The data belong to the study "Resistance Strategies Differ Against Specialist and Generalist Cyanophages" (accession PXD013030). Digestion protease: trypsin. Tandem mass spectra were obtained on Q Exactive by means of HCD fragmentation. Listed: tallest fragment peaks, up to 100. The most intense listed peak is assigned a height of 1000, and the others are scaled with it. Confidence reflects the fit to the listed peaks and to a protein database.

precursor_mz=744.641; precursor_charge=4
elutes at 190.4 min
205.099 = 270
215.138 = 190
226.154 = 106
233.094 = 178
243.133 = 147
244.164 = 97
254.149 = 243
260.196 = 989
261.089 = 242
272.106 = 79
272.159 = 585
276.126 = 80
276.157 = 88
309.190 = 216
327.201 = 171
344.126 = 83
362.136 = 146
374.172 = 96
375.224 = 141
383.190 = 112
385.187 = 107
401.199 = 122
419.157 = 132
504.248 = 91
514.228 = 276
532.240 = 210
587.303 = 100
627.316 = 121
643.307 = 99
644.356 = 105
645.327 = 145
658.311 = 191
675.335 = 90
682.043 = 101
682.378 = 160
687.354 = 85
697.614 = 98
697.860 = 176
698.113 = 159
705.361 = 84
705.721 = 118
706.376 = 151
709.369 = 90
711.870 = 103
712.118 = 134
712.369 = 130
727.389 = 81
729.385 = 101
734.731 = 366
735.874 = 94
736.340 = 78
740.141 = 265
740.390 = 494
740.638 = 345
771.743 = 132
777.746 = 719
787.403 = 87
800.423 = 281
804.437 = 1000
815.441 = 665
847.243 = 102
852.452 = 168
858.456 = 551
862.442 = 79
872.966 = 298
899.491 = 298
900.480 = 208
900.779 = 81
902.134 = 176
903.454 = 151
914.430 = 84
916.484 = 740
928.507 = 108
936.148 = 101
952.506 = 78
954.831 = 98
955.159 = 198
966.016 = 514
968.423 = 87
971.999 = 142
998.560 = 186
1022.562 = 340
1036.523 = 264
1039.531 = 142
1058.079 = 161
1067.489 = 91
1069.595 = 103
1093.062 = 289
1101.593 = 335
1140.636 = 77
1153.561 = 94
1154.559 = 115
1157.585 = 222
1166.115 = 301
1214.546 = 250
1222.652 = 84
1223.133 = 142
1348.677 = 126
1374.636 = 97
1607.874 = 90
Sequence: LGTMEIESALVSHPAVAEAAVVGRPDDLK
Conf.: 99%
Intensity explained: 70%
Bond coverage: 20 of 28
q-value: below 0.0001
Neutral mass: 2974.535 Da
Order taken from the database: G2-T3, P14-E18, G23-R24, P25-D26, L28-K29
Identified fragments:
mz,ion
804.437,y16^2+
260.196,y2
916.484,y18^2+
777.746,y23^3+
815.441,y24^3+
272.159,b3
858.456,y25^3+
966.016,y19^2+
740.390,p-NH3^4+
734.731,y22^3+
740.638,p-NH3^4+ M+1
1022.562,y20^2+
1101.593,y22^2+
1166.115,y23^2+
899.491,y8
872.966,y17^2+
800.423,y7
514.228,b5-H2O
205.099,int(TM-CO)
740.141,p-H2O^4+
254.149,b3-H2O
261.089,int(ME)
532.240,b5
955.159,y28^3+ M+1
215.138,int(EI-CO)
998.560,y9
233.094,int(TM)
902.134,y26^3+
327.201,int(AVVG)
1058.079,y21^2+
682.378,y20^3+ M+1
243.133,int(EI)
362.136,int(TME)
645.327,b6
375.224,y3
419.157,int(GTME)
401.199,int(IESA)
627.316,b6-H2O
705.721,y21^3+
385.187,b4-H2O
1069.595,y10
682.043,y20^3+
587.303,y5
954.831,y28^3+
244.164,a3
374.172,int(MEI)
504.248,a5
1607.874,y16
914.430,b9-H2O
1222.652,y24^2+
344.126,int(TME-H2O)
1140.636,y11